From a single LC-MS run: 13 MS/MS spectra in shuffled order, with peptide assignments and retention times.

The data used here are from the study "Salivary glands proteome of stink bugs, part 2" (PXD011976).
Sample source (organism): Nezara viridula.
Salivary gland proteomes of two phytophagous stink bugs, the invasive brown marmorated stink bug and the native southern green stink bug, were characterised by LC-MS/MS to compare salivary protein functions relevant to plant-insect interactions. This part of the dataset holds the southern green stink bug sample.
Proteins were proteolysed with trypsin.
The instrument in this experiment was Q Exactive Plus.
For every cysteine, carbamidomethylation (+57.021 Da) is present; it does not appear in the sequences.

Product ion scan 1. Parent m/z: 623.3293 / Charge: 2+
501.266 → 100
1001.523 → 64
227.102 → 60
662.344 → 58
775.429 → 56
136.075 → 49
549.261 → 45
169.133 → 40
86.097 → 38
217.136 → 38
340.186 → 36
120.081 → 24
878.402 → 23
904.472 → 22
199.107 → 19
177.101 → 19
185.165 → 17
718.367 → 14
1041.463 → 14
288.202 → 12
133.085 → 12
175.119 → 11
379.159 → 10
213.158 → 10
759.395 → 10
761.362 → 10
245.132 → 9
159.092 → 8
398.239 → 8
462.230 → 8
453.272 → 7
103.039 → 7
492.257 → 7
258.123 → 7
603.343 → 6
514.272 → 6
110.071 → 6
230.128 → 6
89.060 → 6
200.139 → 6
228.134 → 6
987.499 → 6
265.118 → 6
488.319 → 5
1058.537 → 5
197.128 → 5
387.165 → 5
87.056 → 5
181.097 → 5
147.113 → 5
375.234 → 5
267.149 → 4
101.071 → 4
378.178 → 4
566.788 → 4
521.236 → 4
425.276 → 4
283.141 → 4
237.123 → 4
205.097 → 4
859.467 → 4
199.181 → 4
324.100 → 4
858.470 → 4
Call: LMPEIISSAER, near certain, 99%
Annotation: 86.097 = immonium L/I, 175.119 = y1, 199.107 = internal-PE-CO, 217.136 = a2, 227.102 = internal-PE, 245.132 = b2, 340.186 = internal-PEI, 453.272 = internal-PEII, 462.230 = y4, 492.257 = y9-H2O^2, 501.266 = y9^2, 549.261 = y5, 566.788 = y10^2, 662.344 = y6, 775.429 = y7, 904.472 = y8, 1001.523 = y9
Eluted at 33.4 min

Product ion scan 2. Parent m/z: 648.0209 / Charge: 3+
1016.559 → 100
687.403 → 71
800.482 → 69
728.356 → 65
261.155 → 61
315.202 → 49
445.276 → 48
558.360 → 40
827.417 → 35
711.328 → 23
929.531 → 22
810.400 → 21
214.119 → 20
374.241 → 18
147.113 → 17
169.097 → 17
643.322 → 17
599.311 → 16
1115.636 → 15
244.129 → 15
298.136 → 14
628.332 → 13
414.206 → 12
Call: VNSLNAEVVSELELAINK, near certain, 99%
Annotation: 147.113 = y1, 214.119 = b2, 244.129 = y2-NH3, 261.155 = y2, 374.241 = y3, 445.276 = y4, 558.360 = y5, 599.311 = b6, 687.403 = y6, 711.328 = b7-NH3, 728.356 = b7, 800.482 = y7, 810.400 = b8-NH3, 827.417 = b8, 929.531 = y8, 1016.559 = y9, 1115.636 = y10
Eluted at 55.8 min

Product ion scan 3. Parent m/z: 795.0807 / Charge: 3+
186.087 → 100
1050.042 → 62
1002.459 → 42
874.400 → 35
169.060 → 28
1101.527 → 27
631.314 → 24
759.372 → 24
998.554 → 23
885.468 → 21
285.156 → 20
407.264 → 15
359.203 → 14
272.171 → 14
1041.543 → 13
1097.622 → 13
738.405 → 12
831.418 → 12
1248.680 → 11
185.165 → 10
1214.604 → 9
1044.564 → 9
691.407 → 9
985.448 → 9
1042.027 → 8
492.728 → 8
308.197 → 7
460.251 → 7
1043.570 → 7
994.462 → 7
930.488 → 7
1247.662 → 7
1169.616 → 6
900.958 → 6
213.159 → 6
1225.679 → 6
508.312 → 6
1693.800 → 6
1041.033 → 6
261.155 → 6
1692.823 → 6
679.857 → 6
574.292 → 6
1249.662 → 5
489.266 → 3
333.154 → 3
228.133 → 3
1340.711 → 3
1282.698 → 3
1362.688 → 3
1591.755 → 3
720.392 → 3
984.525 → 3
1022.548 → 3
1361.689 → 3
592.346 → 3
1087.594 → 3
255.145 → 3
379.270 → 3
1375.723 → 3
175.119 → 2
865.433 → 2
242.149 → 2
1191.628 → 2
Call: GQVPPLVTTEFIVQDQGNTSPR, near certain, 99%
Annotation: 169.060 = b2-NH3, 175.119 = y1, 185.165 = internal-LV-CO, 186.087 = b2, 213.159 = internal-LV, 228.133 = internal-QV, 255.145 = y2-NH3, 272.171 = y2, 285.156 = b3, 308.197 = internal-PPL, 359.203 = y3, 407.264 = internal-VPPL, 460.251 = y4, 489.266 = internal-EFIV, 492.728 = y9-H2O^2, 508.312 = internal-PPLVT, 574.292 = y5, 592.346 = b6, 631.314 = y6, 691.407 = b7, 759.372 = y7, 874.400 = y8, 1002.459 = y9, 1022.548 = b10, 1041.033 = y19-H2O^2, 1041.543 = y19-H2O^2 iso1, 1050.042 = y19^2, 1101.527 = y10, 1169.616 = b11, 1214.604 = y11, 1282.698 = b12, 1361.689 = y12, 1362.688 = y12 iso1, 1591.755 = y14, 1692.823 = y15
Eluted at 43.8 min

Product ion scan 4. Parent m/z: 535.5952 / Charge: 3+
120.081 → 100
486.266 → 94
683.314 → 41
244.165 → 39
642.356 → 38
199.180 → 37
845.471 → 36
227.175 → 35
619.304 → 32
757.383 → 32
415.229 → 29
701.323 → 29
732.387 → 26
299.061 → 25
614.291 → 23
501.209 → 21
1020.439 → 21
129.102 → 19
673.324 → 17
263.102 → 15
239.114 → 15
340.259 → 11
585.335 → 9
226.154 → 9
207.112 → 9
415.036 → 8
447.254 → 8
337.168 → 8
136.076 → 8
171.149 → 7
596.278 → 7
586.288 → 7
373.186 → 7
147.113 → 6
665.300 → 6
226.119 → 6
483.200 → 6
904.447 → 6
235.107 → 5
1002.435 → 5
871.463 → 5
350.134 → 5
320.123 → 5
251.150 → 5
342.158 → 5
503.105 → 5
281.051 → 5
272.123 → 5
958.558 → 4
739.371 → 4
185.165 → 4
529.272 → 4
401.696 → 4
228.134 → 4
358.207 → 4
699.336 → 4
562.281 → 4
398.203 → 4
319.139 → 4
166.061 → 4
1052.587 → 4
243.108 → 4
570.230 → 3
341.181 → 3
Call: HTFDLSFDGVAGNPK, near certain, 99%
Annotation: 120.081 = immonium F, 129.102 = y1-H2O, 147.113 = y1, 207.112 = internal-SF-CO, 226.154 = y2-H2O, 228.134 = internal-GVA, 235.107 = internal-SF, 239.114 = b2, 243.108 = internal-AGN, 244.165 = y2, 263.102 = internal-FD, 272.123 = internal-DGV, 320.123 = internal-FDG, 341.181 = y3-NH3, 342.158 = b6-H2O^2, 350.134 = internal-SFD, 358.207 = y3, 398.203 = y4-NH3, 415.229 = y4, 483.200 = b4-H2O, 486.266 = y5, 501.209 = b4, 585.335 = y6, 596.278 = b5-H2O, 614.291 = b5, 642.356 = y7, 673.324 = a6, 683.314 = b6-H2O, 701.323 = b6, 739.371 = y8-H2O, 757.383 = y8, 904.447 = y9, 1002.435 = b9-H2O, 1020.439 = b9
Eluted at 35.1 min

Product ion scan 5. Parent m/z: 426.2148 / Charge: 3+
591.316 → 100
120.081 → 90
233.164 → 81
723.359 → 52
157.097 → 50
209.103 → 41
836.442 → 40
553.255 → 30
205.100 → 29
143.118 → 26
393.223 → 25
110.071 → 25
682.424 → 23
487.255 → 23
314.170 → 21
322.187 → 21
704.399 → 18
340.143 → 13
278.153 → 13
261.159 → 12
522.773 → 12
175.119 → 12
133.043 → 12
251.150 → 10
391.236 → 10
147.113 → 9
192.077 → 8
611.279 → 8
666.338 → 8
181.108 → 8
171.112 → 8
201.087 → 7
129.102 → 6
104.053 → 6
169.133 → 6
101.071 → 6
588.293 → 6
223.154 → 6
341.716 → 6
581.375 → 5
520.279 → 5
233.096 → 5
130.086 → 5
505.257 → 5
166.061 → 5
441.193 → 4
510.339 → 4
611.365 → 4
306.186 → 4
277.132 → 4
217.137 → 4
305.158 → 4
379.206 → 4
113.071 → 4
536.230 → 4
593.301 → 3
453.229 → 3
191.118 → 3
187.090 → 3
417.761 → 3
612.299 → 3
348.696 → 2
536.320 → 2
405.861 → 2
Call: TMAHLGLCAFR, near certain, 99%
Annotation: 104.053 = immonium M, 110.071 = immonium H, 120.081 = immonium F, 133.043 = immonium C(cam), 143.118 = internal-LG-CO, 171.112 = internal-LG, 175.119 = y1, 181.108 = internal-AH-CO, 205.100 = a2, 209.103 = internal-AH, 223.154 = internal-HL-CO, 233.096 = b2, 251.150 = internal-HL, 277.132 = y4^2, 305.158 = y2-NH3, 322.187 = y2, 340.143 = internal-MAH, 379.206 = internal-AHLG, 393.223 = y3, 441.193 = b4, 453.229 = internal-MAHL, 487.255 = y8^2, 522.773 = y9^2, 536.230 = y4-NH3, 553.255 = y4, 588.293 = y10^2, 666.338 = y5, 723.359 = y6, 836.442 = y7
Eluted at 32.1 min

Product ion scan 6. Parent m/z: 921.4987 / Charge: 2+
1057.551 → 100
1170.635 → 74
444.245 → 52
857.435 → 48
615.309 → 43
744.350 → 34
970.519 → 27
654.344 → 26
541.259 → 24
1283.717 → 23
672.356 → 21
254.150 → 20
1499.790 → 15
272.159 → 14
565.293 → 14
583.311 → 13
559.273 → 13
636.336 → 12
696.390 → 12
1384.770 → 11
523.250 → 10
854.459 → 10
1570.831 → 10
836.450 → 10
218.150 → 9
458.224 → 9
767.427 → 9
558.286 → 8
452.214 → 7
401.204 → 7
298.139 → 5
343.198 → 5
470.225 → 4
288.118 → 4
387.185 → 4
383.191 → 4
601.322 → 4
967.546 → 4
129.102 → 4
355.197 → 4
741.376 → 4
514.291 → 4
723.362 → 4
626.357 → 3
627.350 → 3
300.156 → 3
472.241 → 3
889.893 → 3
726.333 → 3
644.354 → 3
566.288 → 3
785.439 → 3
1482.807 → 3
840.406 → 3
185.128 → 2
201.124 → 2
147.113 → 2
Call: ASIADTLISLIEGNPEAK, near certain, 99%
Annotation: 129.102 = y1-H2O, 147.113 = y1, 185.128 = internal-IA, 201.124 = y2-NH3, 218.150 = y2, 254.150 = b3-H2O, 272.159 = b3, 288.118 = internal-ADT, 298.139 = internal-PEA, 300.156 = internal-IAD, 343.198 = b4, 387.185 = internal-SIAD, 401.204 = internal-IADT, 444.245 = y4, 458.224 = b5, 541.259 = b6-H2O, 558.286 = y5, 559.273 = b6, 615.309 = y6, 654.344 = b7-H2O, 672.356 = b7, 744.350 = y7, 767.427 = b8-H2O, 785.439 = b8, 840.406 = y8-NH3, 854.459 = b9-H2O, 857.435 = y8, 967.546 = b10-H2O, 970.519 = y9, 1057.551 = y10, 1170.635 = y11, 1283.717 = y12, 1384.770 = y13, 1499.790 = y14, 1570.831 = y15
Eluted at 66.7 min

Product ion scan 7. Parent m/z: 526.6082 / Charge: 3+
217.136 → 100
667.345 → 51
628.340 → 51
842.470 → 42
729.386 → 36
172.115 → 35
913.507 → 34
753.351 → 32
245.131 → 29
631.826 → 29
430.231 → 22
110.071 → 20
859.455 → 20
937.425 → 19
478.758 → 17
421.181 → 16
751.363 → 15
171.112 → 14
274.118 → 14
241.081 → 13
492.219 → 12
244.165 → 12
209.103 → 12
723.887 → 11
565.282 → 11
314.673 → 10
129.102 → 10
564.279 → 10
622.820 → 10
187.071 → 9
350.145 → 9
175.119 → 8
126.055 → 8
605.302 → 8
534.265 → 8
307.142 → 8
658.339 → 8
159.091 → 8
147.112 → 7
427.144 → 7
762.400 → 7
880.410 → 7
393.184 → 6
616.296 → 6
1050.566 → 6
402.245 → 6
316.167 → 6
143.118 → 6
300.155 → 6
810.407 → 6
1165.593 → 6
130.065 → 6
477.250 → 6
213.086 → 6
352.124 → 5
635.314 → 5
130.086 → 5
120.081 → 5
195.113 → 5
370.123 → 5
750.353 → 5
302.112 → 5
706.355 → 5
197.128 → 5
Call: MLAPDHALTPENIR, near certain, 99%
Annotation: 110.071 = immonium H, 175.119 = y1, 209.103 = internal-HA, 213.086 = internal-PD, 217.136 = a2, 245.131 = b2, 314.673 = y5^2, 316.167 = b3, 350.145 = internal-PDH, 402.245 = y3, 421.181 = internal-APDH, 534.265 = internal-PDHAL, 622.820 = y11-H2O^2, 628.340 = y5, 631.826 = y11^2, 635.314 = internal-PDHALT, 658.339 = y12-H2O^2, 667.345 = y12^2, 723.887 = y13^2, 729.386 = y6, 842.470 = y7, 913.507 = y8, 1050.566 = y9, 1165.593 = y10
Probable co-eluting peptide: LGEWSGLCK, charge 2, m/z 525.26; its peaks: 147.112 = y1, 171.112 = b2, 300.155 = b3, 307.142 = y2, 477.250 = y4, 564.279 = y5, 750.353 = y6
Eluted at 28.5 min

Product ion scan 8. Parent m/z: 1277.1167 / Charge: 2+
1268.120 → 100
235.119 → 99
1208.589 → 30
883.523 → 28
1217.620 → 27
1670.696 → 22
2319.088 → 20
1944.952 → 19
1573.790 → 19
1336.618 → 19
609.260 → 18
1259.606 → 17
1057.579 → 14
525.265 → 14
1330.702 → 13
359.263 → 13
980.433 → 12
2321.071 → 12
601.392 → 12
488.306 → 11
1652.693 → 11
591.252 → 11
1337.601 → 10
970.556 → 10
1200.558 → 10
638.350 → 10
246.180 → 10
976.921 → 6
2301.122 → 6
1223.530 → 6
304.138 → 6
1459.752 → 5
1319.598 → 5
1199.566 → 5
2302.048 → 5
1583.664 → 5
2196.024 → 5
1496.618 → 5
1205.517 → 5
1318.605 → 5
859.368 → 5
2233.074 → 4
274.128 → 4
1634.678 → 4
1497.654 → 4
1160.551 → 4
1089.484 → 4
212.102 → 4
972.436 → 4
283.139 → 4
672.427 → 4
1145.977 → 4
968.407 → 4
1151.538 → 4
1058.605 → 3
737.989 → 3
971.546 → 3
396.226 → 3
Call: HPSATDGSNINEICSSPNALEIVK, near certain, 99%
Annotation: 212.102 = internal-PN, 235.119 = b2, 246.180 = y2, 283.139 = internal-PNA, 304.138 = b3-H2O, 359.263 = y3, 396.226 = internal-PNAL, 488.306 = y4, 525.265 = internal-PNALE, 591.252 = b6-H2O, 601.392 = y5, 609.260 = b6, 638.350 = internal-PNALEI, 672.427 = y6, 883.523 = y8, 968.407 = b19-NH3^2, 970.556 = y9, 976.921 = b19^2, 980.433 = b10, 1057.579 = y10, 1089.484 = b21-NH3^2, 1151.538 = y22-NH3^2, 1199.566 = y23-H2O^2, 1205.517 = b12-H2O, 1208.589 = y23^2, 1217.620 = y11, 1223.530 = b12, 1268.120 = p-H2O^2, 1318.605 = b13-H2O, 1319.598 = b13-NH3, 1330.702 = y12, 1336.618 = b13, 1459.752 = y13, 1496.618 = b14, 1573.790 = y14, 1583.664 = b15, 1652.693 = b16-H2O, 1670.696 = b16, 1944.952 = y18, 2301.122 = y22-H2O, 2302.048 = y22-NH3, 2319.088 = y22
Eluted at 34.5 min

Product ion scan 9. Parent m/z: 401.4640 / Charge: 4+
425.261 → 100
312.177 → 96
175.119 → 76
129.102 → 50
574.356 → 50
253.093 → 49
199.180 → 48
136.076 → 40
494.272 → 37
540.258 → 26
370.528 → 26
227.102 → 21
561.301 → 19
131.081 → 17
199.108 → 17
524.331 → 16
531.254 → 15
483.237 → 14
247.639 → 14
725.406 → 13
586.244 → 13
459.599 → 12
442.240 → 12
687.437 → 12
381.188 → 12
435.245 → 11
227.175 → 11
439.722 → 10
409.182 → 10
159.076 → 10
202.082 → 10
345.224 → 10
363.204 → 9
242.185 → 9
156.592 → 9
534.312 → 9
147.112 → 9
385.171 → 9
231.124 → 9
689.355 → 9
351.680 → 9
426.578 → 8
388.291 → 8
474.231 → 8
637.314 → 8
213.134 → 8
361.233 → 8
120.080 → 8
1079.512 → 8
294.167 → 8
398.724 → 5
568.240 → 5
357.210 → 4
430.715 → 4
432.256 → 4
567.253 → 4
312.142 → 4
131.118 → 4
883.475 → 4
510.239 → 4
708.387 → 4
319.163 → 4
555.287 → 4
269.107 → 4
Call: LKHDPESASNVLHR, near certain, 99%
Annotation: 131.081 = internal-SA-CO, 156.592 = y2^2, 159.076 = internal-SA, 175.119 = y1, 199.108 = internal-PE-CO, 202.082 = internal-SN, 213.134 = y3^2, 227.102 = internal-PE, 242.185 = b2, 247.639 = b4^2, 253.093 = internal-HD, 294.167 = y2-H2O, 312.177 = y2, 351.680 = b6-H2O^2, 361.233 = b3-H2O, 363.204 = y6^2, 370.528 = y10^3, 381.188 = internal-KHD, 385.171 = internal-PESA, 398.724 = y7^2, 425.261 = y3, 430.715 = b8-H2O^2, 439.722 = b8^2, 442.240 = y8^2, 474.231 = b9-H2O^2, 483.237 = b9^2, 494.272 = b4, 524.331 = y4, 531.254 = b10-H2O^2, 540.258 = b10^2, 555.287 = y10^2, 586.244 = internal-PESASN, 725.406 = y6, 883.475 = y8, 1079.512 = b10
Eluted at 14.5 min

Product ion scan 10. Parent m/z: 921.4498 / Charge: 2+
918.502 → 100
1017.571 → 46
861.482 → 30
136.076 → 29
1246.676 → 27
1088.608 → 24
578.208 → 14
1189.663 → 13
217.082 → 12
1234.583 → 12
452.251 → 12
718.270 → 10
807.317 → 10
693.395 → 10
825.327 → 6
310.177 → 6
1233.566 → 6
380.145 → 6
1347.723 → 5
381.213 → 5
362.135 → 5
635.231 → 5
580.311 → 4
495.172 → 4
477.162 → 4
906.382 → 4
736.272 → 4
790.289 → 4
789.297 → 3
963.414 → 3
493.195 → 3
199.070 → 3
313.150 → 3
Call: ESYDTGTAVGPALQAAYK, near certain, 99%
Annotation: 136.076 = immonium Y, 199.070 = b2-H2O, 217.082 = b2, 310.177 = y2, 362.135 = b3-H2O, 380.145 = b3, 381.213 = y3, 452.251 = y4, 477.162 = b4-H2O, 495.172 = b4, 578.208 = b5-H2O, 580.311 = y5, 635.231 = b6-H2O, 693.395 = y6, 736.272 = b7-H2O, 807.317 = b8-H2O, 825.327 = b8, 861.482 = y8, 906.382 = b9-H2O, 918.502 = y9, 963.414 = b10-H2O, 1017.571 = y10, 1088.608 = y11, 1189.663 = y12, 1246.676 = y13, 1347.723 = y14
Eluted at 31.6 min

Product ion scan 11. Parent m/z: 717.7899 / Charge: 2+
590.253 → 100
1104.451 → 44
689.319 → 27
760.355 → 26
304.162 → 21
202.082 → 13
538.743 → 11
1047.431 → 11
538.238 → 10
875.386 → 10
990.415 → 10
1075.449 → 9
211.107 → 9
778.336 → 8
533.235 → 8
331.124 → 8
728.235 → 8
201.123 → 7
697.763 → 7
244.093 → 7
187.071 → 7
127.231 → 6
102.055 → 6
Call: SGGEGGDDAVGGGDER, near certain, 99%
Annotation: 102.055 = immonium E, 187.071 = internal-GE, 202.082 = b3, 244.093 = internal-GGE, 304.162 = y2, 331.124 = b4, 533.235 = y5, 590.253 = y6, 689.319 = y7, 760.355 = y8, 875.386 = y9, 990.415 = y10, 1047.431 = y11, 1104.451 = y12
Eluted at 12.3 min

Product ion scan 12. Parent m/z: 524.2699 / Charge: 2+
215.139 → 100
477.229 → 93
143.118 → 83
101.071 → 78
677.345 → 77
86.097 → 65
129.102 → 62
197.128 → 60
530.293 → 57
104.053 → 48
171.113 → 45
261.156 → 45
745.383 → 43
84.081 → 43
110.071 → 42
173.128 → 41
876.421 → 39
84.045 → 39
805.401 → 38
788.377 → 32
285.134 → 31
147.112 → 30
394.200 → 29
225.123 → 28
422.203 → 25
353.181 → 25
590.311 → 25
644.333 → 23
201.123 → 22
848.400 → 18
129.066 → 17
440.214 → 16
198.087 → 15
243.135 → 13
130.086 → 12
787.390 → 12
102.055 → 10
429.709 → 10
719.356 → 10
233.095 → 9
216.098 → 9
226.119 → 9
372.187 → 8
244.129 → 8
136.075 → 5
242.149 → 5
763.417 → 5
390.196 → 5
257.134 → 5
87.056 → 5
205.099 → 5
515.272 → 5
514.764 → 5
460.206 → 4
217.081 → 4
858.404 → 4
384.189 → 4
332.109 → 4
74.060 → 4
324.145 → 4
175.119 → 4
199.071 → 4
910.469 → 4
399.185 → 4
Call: EIQSISENK, near certain, 99%
Annotation: 84.045 = immonium E-H2O, 84.081 = immonium K-NH3, 86.097 = immonium L/I, 87.056 = immonium N, 101.071 = immonium Q, 102.055 = a1, 129.102 = y1-H2O, 130.086 = y1-NH3, 147.112 = y1, 173.128 = internal-SI-CO, 198.087 = internal-QS-H2O, 199.071 = internal-SE-H2O, 201.123 = internal-SI, 215.139 = a2, 216.098 = internal-QS, 217.081 = internal-SE, 225.123 = b2-H2O, 242.149 = internal-IQ, 243.135 = b2, 244.129 = y2-NH3, 261.156 = y2, 353.181 = b3-H2O, 372.187 = y3-H2O, 390.196 = y3, 394.200 = y7-H2O^2, 440.214 = b4-H2O, 460.206 = y4-NH3, 477.229 = y4, 590.311 = y5, 677.345 = y6, 787.390 = b7, 788.377 = y7-NH3, 805.401 = y7
Eluted at 14.1 min

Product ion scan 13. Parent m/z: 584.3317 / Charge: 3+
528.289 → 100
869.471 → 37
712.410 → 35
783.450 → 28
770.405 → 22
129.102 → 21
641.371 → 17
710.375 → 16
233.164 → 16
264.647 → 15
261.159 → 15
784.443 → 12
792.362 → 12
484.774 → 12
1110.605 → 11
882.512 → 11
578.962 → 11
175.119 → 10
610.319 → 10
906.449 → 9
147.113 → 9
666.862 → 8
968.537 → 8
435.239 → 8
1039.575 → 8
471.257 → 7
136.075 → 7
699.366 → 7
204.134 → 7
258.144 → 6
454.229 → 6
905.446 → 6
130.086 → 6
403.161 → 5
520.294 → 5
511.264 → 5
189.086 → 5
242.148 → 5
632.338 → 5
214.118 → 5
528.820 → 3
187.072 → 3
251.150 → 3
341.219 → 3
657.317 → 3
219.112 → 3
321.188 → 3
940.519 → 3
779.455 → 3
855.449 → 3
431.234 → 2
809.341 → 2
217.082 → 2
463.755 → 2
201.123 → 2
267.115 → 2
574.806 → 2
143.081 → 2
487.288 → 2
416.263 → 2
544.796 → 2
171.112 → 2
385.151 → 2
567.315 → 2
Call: IKGEEAAAVVAALPNAAR, near certain, 99%
Annotation: 143.081 = internal-AA, 171.112 = internal-AV, 175.119 = y1, 187.072 = internal-GE, 214.118 = internal-AAA, 242.148 = internal-AAV, 264.647 = y5^2, 321.188 = y6^2, 341.219 = internal-AAVV, 431.234 = y4, 435.239 = b9^2, 484.774 = b10^2, 511.264 = y5-NH3, 520.294 = b11^2, 528.289 = y5, 610.319 = b6-H2O, 641.371 = y6, 699.366 = b7, 712.410 = y7, 770.405 = b8, 783.450 = y8, 869.471 = b9, 882.512 = y9, 968.537 = b10, 1039.575 = b11, 1110.605 = b12
Eluted at 33.0 min